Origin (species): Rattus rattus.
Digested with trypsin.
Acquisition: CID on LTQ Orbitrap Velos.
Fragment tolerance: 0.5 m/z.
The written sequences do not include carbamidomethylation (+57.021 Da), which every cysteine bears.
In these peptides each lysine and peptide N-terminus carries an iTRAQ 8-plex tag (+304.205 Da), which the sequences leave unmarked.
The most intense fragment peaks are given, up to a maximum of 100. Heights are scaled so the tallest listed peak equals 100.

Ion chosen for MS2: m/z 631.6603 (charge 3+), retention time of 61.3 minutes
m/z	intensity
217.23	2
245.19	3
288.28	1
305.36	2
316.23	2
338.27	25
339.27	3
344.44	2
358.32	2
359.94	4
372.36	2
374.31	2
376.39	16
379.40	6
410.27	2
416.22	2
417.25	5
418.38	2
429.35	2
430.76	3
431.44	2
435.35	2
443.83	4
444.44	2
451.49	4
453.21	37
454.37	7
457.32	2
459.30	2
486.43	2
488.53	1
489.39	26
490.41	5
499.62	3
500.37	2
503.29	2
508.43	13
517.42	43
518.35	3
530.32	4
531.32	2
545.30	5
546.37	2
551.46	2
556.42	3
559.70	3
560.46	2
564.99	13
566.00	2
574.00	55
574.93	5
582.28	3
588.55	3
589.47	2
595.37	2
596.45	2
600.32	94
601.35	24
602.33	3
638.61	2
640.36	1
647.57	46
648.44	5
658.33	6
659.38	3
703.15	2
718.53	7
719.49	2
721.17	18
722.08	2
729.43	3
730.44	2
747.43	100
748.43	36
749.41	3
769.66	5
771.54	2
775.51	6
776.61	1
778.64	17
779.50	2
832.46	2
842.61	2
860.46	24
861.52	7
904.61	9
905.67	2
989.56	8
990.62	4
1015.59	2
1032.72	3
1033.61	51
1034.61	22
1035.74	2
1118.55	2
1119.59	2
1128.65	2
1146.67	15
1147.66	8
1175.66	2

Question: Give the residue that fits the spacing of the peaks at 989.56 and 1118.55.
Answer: The observed gap, 128.99, agrees with the residue mass of glutamate (E), 129.04.

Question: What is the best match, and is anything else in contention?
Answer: AIQTGEELFFDYR - secure

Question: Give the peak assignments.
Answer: y5 (747.43), y4 (600.32), b8(2+) (574.00), b7 (1033.61), b9(2+) (647.57), b7(2+) (517.42), y3 (453.21), y5 M+1 (748.43), b2 (489.39), y2 (338.27), y6 (860.46), y4 M+1 (601.35), b7 M+1 (1034.61), b10(2+) (721.17), b11(2+) (778.64), b1 (376.39), b8 (1146.67), b8-18(2+) (564.99), b7-18(2+) (508.43), b6 (904.61), y7 (989.56), b8 M+1 (1147.66), b4 (718.53), y6 M+1 (861.52), y3 M+1 (454.37), b5 (775.51), b2 M+1 (490.41), y7 M+1 (990.62), y5-18 (729.43), y6(2+) (430.76), b6 M+1 (905.67), b4 M+1 (719.49), y3-18 (435.35), b7-18 (1015.59), y8 (1118.55), y8 M+1 (1119.59), b5 M+1 (776.61)

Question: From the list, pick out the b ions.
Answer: b1, b2, b4, b5, b6, b7, b8, b9, b10 and b11.

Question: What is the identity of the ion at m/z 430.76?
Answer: The peak at m/z 430.76 is assigned to y6(2+), which represents the last 6 residues (LFFDYR), charge 2+.

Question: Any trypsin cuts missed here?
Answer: Count: 0.